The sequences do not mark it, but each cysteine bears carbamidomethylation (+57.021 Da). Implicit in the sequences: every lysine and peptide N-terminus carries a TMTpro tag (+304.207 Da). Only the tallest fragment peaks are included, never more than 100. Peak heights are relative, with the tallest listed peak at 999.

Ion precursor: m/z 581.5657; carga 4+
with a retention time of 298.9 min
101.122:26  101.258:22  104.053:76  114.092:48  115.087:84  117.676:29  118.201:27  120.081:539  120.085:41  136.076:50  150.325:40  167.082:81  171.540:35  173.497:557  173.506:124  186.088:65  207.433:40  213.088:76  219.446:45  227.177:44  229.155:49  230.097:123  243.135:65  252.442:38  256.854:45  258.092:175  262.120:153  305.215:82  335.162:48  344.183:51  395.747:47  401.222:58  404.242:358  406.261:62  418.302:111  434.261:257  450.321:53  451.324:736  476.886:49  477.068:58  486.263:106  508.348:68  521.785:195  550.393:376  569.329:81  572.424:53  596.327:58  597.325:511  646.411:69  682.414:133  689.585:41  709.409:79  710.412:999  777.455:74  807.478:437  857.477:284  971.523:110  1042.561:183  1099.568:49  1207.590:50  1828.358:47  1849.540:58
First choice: EYLFNAIETMPCVK (confidence 0.99)
Modified residues: only the fixed ones
Theoretical neutral mass: 2322.2249 Da
Backbone bonds with an ion: 9 of 13
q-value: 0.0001
Observed mass: 2322.234 Da
Order taken from the database: I7-M10, P11-C12
Ions assigned:
y1	451.32
y2	550.39
y4	807.48
y4++	404.24
b1	434.26
b2	597.33
b3	710.41
b4	857.48
b5	971.52
b6	1042.56
a1	406.26
a2	569.33
a3	682.41
int NA	186.09
int PC-CO	230.10
int IE	243.14
int PC	258.09
int FN	262.12
int IET	344.18
immonium M	104.05
immonium F	120.08
immonium Y	136.08
whole tag	305.22

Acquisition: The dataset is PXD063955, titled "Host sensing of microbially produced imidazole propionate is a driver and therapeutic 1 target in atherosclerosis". The sample material stems from Mus musculus. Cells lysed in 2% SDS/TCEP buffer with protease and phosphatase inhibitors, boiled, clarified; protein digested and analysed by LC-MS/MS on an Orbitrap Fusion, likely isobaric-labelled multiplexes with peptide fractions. The enzyme used for digestion was trypsin. The fragmentation method was HCD, and the measurements were made on Orbitrap Fusion.